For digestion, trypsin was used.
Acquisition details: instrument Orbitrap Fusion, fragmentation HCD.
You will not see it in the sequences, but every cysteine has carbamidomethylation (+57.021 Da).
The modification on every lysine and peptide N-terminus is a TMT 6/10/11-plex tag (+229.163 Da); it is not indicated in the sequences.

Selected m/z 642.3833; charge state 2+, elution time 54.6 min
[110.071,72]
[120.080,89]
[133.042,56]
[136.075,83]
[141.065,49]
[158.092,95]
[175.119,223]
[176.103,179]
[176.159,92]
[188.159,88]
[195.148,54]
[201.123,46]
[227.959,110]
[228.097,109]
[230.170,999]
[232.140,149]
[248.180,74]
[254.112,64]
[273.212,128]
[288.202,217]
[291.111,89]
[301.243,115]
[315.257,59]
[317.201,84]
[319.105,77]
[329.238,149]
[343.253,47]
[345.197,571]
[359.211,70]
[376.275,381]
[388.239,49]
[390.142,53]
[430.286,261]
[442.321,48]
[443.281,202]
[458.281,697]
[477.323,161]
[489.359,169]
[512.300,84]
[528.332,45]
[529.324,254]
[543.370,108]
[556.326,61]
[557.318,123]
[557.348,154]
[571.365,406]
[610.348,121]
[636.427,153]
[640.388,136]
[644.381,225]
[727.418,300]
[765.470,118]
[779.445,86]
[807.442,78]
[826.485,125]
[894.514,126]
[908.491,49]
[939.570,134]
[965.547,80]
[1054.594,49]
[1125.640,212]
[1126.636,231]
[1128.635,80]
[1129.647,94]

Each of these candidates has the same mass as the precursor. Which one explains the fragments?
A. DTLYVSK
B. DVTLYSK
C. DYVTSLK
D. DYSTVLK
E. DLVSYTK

DLVSYTK, labeled E. Matched b and y ions per candidate: 4 for A, 4 for B, 5 for C, 5 for D and 12 for E.

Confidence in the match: firm, 99%
Assignments:
136.08,immonium Y
230.17,whole tag
317.20,a_1
345.20,b_1
376.28,y_1
430.29,a_2
458.28,b_2
477.32,y_2
557.35,b_3
640.39,y_3
644.38,b_4
727.42,y_4
779.45,a_5
807.44,b_5
826.49,y_5
908.49,b_6
939.57,y_6